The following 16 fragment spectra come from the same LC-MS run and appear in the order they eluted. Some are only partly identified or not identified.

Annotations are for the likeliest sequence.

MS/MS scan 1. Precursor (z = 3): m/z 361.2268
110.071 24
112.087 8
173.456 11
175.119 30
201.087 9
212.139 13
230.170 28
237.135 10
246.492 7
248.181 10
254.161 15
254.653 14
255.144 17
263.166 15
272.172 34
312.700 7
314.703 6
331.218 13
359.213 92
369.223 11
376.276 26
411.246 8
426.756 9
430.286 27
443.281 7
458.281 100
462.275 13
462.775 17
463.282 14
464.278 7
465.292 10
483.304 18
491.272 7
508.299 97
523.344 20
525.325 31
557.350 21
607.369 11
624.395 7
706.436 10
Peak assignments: 175.119 (y_1) | 272.172 (y_2) | 525.325 (y_4) | 263.166 (y_4++) | 624.395 (y_5) | 312.700 (y_5++) | 359.213 (b_1) | 458.281 (b_2) | 557.350 (b_3) | 254.161 (y_2-H2O) | 255.144 (y_2-NH3) | 411.246 (y_3-NH3) | 508.299 (y_4-NH3) | 254.653 (y_4-NH3++) | 607.369 (y_5-NH3) | 706.436 (y_6-NH3) | 331.218 (a_1) | 430.286 (a_2) | 112.087 (immonium R-NH3) | 230.170 (cleaved tag)
Best match: [TMT6plex]-EVVPRPR (prob. 0.98)

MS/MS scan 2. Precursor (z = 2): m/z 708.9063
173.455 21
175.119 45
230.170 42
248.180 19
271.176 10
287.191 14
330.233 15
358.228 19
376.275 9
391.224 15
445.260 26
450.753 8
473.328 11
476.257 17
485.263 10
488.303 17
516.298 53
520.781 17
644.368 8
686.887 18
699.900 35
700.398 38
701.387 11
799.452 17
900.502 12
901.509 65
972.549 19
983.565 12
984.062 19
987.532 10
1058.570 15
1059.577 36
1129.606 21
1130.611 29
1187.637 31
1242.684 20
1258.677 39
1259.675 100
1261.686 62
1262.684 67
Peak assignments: 175.119 (y_1) | 901.509 (y_9) | 972.549 (y_10) | 1059.577 (y_11) | 1130.611 (y_12) | 287.191 (b_1) | 358.228 (b_2) | 445.260 (b_3) | 516.298 (b_4) | 799.452 (b_7) | 900.502 (b_8) | 987.532 (b_9) | 1058.570 (b_10) | 1129.606 (b_11) | 1242.684 (b_12) | 271.176 (y_2-NH3) | 330.233 (a_2) | 488.303 (a_4) | 699.900 (prec-H2O++) | 700.398 (prec-NH3++) | 230.170 (cleaved tag)
Best match: [TMT6plex]-GASAPSVTSAALR (prob. 0.99)

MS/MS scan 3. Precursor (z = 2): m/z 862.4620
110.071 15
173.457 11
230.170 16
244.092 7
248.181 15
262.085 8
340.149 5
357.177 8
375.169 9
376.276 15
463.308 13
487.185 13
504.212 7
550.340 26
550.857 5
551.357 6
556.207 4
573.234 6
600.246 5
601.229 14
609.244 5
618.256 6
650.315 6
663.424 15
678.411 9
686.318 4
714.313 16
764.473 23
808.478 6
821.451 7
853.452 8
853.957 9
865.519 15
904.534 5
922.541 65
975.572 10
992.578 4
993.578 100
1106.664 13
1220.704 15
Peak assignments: 376.276 (y_1) | 463.308 (y_2) | 550.340 (y_3) | 663.424 (y_4) | 764.473 (y_5) | 865.519 (y_6) | 922.541 (y_7) | 993.578 (y_8) | 1106.664 (y_9) | 1220.704 (y_10) | 244.092 (b_2) | 357.177 (b_3) | 504.212 (b_4) | 618.256 (b_5) | 904.534 (y_7-H2O) | 975.572 (y_8-H2O) | 340.149 (b_3-NH3) | 487.185 (b_4-NH3) | 600.246 (b_5-H2O) | 601.229 (b_5-NH3) | 714.313 (b_6-NH3) | 853.452 (prec-H2O++) | 262.085 (int(M[Oxidation]N)) | 375.169 (int(LM[Oxidation]N)) | 230.170 (cleaved tag) | 853.957 (prec-H2O++ iso1)
Best match: QDLM[Oxidation]NIAGTTLSSK[TMT6plex] (prob. 0.99)

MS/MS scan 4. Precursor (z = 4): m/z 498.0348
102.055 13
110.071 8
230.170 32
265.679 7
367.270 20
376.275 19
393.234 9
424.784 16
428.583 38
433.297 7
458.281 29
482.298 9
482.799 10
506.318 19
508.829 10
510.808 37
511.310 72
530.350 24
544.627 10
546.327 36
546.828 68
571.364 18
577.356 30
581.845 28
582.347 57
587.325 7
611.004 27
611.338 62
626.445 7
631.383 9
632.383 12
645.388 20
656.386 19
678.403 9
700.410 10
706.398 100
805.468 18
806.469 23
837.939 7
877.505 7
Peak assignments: nothing assigned
Best match: none found

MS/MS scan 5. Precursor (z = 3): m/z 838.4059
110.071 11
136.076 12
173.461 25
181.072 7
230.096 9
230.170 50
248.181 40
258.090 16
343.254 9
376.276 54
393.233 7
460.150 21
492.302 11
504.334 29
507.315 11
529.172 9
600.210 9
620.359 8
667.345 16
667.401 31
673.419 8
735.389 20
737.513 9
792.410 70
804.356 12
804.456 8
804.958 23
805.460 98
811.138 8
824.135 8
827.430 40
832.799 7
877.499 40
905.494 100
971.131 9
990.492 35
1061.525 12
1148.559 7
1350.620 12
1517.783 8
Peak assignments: 376.276 (y_1) | 504.334 (y_2) | 667.401 (y_3) | 827.430 (y_4) | 990.492 (y_5) | 1061.525 (y_6) | 1148.559 (y_7) | 1350.620 (y_9) | 804.356 (y_11++) | 393.233 (b_1) | 492.302 (b_2) | 620.359 (b_3) | 735.389 (b_4) | 792.410 (b_5) | 905.494 (b_6) | 877.499 (a_6) | 230.096 (int(PC[Carbamidomethyl]-CO)) | 258.090 (int(PC[Carbamidomethyl])) | 460.150 (int(PC[Carbamidomethyl]SD)) | 136.076 (immonium Y) | 230.170 (cleaved tag)
Best match: [TMT6plex]-YVQDGIPC[Carbamidomethyl]SDSAYC[Carbamidomethyl]YQK[TMT6plex] with an M+1 precursor (prob. 0.99)

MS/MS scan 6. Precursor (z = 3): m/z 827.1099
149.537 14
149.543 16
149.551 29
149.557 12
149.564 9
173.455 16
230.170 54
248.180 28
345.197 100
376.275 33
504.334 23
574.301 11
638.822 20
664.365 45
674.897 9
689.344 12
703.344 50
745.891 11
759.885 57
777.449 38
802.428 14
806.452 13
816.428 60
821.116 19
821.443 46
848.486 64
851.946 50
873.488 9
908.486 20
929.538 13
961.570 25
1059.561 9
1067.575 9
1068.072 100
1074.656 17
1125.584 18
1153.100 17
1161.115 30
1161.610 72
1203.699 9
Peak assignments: 376.275 (y_1) | 504.334 (y_2) | 664.365 (y_3) | 777.449 (y_4) | 848.486 (y_5) | 961.570 (y_6) | 1074.656 (y_7) | 1203.699 (y_8) | 1068.072 (y_14++) | 345.197 (b_1) | 574.301 (b_6++) | 638.822 (b_7++) | 703.344 (b_8++) | 759.885 (b_9++) | 816.428 (b_10++) | 851.946 (b_11++) | 908.486 (b_12++) | 1059.561 (y_14-NH3++) | 821.116 (prec-H2O+++) | 821.443 (prec-NH3+++) | 230.170 (cleaved tag)
Best match: [TMT6plex]-N[Deamidated]NC[Carbamidomethyl]GK[TMT6plex]NEELIALC[Carbamidomethyl]QK[TMT6plex] (prob. 0.90)

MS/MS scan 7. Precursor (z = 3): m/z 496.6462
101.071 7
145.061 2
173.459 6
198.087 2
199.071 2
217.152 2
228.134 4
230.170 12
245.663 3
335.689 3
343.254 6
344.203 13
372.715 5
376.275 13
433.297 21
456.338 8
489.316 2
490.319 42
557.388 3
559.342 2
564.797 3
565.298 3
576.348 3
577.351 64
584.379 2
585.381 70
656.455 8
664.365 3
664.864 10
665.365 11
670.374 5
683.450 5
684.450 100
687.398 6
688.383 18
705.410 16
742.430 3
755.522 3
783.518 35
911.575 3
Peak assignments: 376.275 (y_1) | 433.297 (y_2) | 217.152 (y_2++) | 490.319 (y_3) | 245.663 (y_3++) | 577.351 (y_4) | 705.410 (y_5) | 343.254 (b_1) | 456.338 (b_2) | 585.381 (b_3) | 684.450 (b_4) | 783.518 (b_5) | 911.575 (b_6) | 559.342 (y_4-H2O) | 687.398 (y_5-H2O) | 688.383 (y_5-NH3) | 344.203 (y_5-H2O++) | 557.388 (a_3) | 656.455 (a_4) | 755.522 (a_5) | 145.061 (int(SG)) | 228.134 (int(VQ)) | 101.071 (immonium Q) | 230.170 (cleaved tag)
Best match: [TMT6plex]-LLEVVQSGGK[TMT6plex] (prob. 0.99)

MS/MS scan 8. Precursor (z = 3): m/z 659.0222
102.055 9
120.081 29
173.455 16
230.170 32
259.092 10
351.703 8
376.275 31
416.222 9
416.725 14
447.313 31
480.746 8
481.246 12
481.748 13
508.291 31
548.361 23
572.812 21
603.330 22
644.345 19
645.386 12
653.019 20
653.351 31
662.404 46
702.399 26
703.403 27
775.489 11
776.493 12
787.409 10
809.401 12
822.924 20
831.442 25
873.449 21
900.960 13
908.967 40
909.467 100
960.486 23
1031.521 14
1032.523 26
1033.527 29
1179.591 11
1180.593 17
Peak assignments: nothing assigned
Best match: unidentified

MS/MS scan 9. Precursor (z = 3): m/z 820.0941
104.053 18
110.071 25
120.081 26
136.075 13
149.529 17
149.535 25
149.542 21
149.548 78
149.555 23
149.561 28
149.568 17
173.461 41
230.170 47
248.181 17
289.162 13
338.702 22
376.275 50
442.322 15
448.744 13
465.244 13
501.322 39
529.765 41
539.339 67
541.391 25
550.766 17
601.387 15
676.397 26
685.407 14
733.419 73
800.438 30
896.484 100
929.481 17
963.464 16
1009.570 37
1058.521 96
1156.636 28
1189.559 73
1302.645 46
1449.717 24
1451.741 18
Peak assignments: 376.275 (y_1) | 539.339 (y_2) | 676.397 (y_3) | 338.702 (y_3++) | 733.419 (y_4) | 896.484 (y_5) | 448.744 (y_5++) | 1009.570 (y_6) | 1156.636 (y_7) | 501.322 (b_2) | 685.407 (b_4) | 800.438 (b_5) | 929.481 (b_6) | 465.244 (b_6++) | 1058.521 (b_7) | 529.765 (b_7++) | 1189.559 (b_8) | 1302.645 (b_9) | 1449.717 (b_10) | 104.053 (immonium M) | 110.071 (immonium H) | 120.081 (immonium F) | 136.075 (immonium Y) | 230.170 (cleaved tag)
Best match: [TMT6plex]-TK[Acetyl]PSDEEMLFIYGHYK[TMT6plex] (prob. 0.90)

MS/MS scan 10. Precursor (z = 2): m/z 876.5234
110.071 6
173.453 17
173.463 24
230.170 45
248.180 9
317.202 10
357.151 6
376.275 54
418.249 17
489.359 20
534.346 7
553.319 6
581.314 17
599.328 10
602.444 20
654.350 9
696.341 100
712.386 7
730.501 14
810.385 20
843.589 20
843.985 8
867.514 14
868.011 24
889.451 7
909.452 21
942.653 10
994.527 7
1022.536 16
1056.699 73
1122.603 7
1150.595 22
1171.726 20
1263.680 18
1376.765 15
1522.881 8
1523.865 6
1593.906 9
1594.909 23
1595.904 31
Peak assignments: 376.275 (y_1) | 489.359 (y_2) | 602.444 (y_3) | 730.501 (y_4) | 843.589 (y_5) | 942.653 (y_6) | 1056.699 (y_7) | 1171.726 (y_8) | 317.202 (b_1) | 418.249 (b_2) | 581.314 (b_3) | 696.341 (b_4) | 810.385 (b_5) | 909.452 (b_6) | 1022.536 (b_7) | 1150.595 (b_8) | 1263.680 (b_9) | 1376.765 (b_10) | 553.319 (a_3) | 1122.603 (a_8) | 867.514 (prec-H2O++) | 868.011 (prec-NH3++) | 230.170 (cleaved tag)
Best match: [TMT6plex]-STYN[Deamidated]NVLQLIK[TMT6plex] (prob. 0.99)

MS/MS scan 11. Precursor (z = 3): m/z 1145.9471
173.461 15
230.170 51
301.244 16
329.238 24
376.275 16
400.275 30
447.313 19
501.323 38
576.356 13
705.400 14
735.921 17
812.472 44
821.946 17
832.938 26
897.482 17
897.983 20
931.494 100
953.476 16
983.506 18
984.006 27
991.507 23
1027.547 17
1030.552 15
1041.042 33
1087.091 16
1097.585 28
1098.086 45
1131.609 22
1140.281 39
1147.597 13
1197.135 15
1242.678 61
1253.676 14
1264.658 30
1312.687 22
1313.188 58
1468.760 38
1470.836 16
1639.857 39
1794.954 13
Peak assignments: 376.275 (y_1) | 447.313 (y_2) | 576.356 (y_3) | 705.400 (y_4) | 931.494 (y_6) | 1242.678 (y_9) | 983.506 (y_16++) | 1312.687 (y_19++) | 329.238 (b_1) | 400.275 (b_2) | 501.323 (b_3) | 812.472 (b_6) | 1470.836 (b_9) | 735.921 (b_9++) | 832.938 (b_11++) | 991.507 (b_14++) | 1041.042 (b_15++) | 1097.585 (b_16++) | 1027.547 (y_7-NH3) | 301.244 (a_1) | 1140.281 (prec-NH3+++) | 230.170 (cleaved tag) | 984.006 (y_16++ iso1) | 1098.086 (b_16++ iso1) | 1313.188 (y_19++ iso1)
Best match: [TMT6plex]-VATPVDWK[TMT6plex]DGDSVMVLPTIPEEEAK[TMT6plex] + a sodium ion in place of a proton (+21.982 Da) (site open) (prob. 0.90)

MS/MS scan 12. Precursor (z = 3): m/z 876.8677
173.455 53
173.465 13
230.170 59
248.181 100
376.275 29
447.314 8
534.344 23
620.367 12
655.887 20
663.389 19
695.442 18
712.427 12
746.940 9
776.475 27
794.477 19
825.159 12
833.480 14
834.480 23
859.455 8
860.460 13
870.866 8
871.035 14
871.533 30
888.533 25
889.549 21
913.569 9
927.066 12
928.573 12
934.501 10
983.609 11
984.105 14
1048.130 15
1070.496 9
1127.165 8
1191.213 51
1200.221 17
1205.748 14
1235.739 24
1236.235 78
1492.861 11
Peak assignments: 888.533 (b_3) | 620.367 (b_6++) | 655.887 (b_7++) | 712.427 (b_8++) | 1191.213 (b_15++) | 983.609 (b_4-H2O) | 1492.861 (b_9-H2O) | 746.940 (b_9-H2O++) | 230.170 (cleaved tag)
Best match: [TMT6plex]-WK[TMT6plex]DLTHAISILESAK[TMT6plex]AR with an M+2 precursor (prob. 0.60)

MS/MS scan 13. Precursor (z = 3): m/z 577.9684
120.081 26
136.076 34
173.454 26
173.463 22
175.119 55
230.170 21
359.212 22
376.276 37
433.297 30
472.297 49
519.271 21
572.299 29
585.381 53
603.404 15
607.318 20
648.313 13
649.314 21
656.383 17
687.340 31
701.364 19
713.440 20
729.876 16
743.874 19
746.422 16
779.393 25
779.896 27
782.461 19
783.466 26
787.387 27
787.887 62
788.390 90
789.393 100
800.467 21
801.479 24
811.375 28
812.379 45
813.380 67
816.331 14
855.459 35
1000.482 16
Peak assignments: nothing assigned
Best match: unidentified

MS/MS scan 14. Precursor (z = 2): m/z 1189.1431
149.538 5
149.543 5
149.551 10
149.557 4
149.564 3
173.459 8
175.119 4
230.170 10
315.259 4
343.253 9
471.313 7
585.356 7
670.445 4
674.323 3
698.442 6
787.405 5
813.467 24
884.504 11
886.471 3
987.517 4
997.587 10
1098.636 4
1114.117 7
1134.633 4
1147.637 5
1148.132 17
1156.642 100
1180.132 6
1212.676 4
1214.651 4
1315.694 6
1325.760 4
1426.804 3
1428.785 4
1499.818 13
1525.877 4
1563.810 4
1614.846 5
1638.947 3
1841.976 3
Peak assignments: 175.119 (y_1) | 1563.810 (y_14) | 343.253 (b_1) | 471.313 (b_2) | 585.356 (b_3) | 698.442 (b_4) | 813.467 (b_5) | 884.504 (b_6) | 997.587 (b_7) | 1098.636 (b_8) | 1212.676 (b_9) | 1325.760 (b_10) | 1426.804 (b_11) | 1525.877 (b_12) | 1638.947 (b_13) | 674.323 (y_6-CH4SO) | 787.405 (y_7-CH4SO) | 886.471 (y_8-CH4SO) | 987.517 (y_9-CH4SO) | 1214.651 (y_11-CH4SO) | 1315.694 (y_12-CH4SO) | 1428.785 (y_13-CH4SO) | 1499.818 (y_14-CH4SO) | 1614.846 (y_15-CH4SO) | 1841.976 (y_17-CH4SO) | 315.259 (a_1) | 670.445 (a_4) | 1156.642 (prec-CH4SO++) | 1180.132 (prec-NH3++) | 230.170 (cleaved tag)
Best match: [TMT6plex]-LQNLDALTNLTVLSM[Oxidation]QSNR with an M+1 precursor (prob. 0.99)

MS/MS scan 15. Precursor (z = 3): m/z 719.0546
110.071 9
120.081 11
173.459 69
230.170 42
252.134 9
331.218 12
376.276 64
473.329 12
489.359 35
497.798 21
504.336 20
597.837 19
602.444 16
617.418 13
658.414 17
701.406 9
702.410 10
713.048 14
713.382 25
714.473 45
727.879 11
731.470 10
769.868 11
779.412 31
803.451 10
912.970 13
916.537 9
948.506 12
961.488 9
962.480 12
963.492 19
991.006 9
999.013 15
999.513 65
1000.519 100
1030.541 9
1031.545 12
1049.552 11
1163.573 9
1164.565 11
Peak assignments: 376.276 (y_1) | 504.336 (y_2) | 617.418 (y_3) | 731.470 (y_4) | 597.837 (y_8++) | 727.879 (y_10++) | 912.970 (y_13++) | 331.218 (b_1) | 701.406 (b_4) | 961.488 (b_6) | 713.048 (prec-H2O+++) | 713.382 (prec-NH3+++) | 230.170 (cleaved tag)
Best match: [TMT6plex]-TLQEMEAELQNLQK[TMT6plex] and a sodium ion in place of a proton (+21.982 Da), position not fixed by the fragments (prob. 0.90)

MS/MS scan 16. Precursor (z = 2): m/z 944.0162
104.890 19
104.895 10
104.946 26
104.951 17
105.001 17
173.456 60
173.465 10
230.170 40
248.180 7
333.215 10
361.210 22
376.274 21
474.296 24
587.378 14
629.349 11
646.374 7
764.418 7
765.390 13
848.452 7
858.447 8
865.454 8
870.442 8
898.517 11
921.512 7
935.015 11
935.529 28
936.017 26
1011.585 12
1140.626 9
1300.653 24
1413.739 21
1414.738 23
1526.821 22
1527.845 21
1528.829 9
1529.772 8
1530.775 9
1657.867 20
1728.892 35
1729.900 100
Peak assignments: 376.274 (y_1) | 1140.626 (y_9) | 1300.653 (y_10) | 1413.739 (y_11) | 1526.821 (y_12) | 361.210 (b_1) | 474.296 (b_2) | 587.378 (b_3) | 333.215 (a_1) | 935.015 (prec-H2O++) | 230.170 (cleaved tag) | 1414.738 (y_11 iso1)
Best match: [TMT6plex]-MLLC[Carbamidomethyl]EAVAAVMAK[TMT6plex] with a sodium ion in place of a proton (+21.982 Da); the site is not settled (prob. 0.40)

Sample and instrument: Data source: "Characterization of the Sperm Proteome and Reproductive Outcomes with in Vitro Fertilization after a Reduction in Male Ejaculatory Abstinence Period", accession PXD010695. Source organism: Homo sapiens. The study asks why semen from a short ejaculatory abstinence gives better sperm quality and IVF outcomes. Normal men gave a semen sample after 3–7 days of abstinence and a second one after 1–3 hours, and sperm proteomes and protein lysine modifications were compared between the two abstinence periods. Sperm proteins digested with trypsin; label-free LC-MS/MS proteomics and analysis of lysine modifications (trimethyl, butyryl, propionyl, malonyl). Recorded for this sample: material: sperm from semen; clinical group: normal. The protease used was trypsin. MS instrument: Orbitrap Fusion | fragmentation: HCD.